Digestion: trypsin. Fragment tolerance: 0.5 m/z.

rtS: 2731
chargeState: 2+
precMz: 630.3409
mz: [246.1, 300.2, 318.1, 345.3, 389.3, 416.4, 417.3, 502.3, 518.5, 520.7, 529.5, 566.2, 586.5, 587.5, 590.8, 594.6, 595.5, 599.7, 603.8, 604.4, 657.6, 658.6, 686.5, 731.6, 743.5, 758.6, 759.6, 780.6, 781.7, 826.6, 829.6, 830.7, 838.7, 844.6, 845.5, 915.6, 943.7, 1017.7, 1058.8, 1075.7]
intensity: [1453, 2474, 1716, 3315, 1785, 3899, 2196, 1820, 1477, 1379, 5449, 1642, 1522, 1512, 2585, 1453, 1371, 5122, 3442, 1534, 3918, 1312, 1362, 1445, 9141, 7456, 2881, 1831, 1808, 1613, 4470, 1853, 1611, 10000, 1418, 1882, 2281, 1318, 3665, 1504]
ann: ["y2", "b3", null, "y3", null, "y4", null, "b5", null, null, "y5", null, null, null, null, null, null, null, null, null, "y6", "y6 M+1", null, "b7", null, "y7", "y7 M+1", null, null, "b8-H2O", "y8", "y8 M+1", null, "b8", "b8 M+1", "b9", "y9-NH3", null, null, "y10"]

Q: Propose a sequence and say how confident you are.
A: LADMATQIAVAR
How sure: almost certain

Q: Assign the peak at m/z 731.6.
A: m/z 731.6 is assigned as b7, that is, the first 7 residues (LADMATQ), charge 1+.